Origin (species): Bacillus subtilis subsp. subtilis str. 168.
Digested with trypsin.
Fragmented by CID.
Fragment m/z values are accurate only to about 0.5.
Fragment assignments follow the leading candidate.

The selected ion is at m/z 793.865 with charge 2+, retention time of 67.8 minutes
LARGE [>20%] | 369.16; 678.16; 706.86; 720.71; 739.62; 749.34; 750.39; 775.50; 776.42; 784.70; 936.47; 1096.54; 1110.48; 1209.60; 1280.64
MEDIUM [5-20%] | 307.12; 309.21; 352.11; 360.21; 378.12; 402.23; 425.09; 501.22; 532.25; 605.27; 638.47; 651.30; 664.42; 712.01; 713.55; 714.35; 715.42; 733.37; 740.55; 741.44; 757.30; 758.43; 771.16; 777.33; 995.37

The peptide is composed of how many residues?
The peptide is 14 residues long.

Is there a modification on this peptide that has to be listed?
Yes, this peptide has carbamidomethylation on C9 and carbamidomethylation on C12.

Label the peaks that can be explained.
- y3 +C[+57.0215]GA, 307.12
- y4 +A, 378.12
- y6 +C[+57.0215]I, 651.30
- y9 +KDT, 995.37
- y10 +D, 1110.48
- b8, 936.47
- b9 +C[+57.0215], 1096.54
- b11 +IA, 1280.64
- b13 2+ +C[+57.0215]G, 749.34
- b3-H2O, 360.21
- y11 2+ or b10 2+, 605.27
- y11 or b10, 1209.60
- precursor-H2O 2+, 784.70

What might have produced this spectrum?
1) YTIVDKDTC[+57.0215]IAC[+57.0215]GA [99%]

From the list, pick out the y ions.
y3, y4, y6, y9 and y10.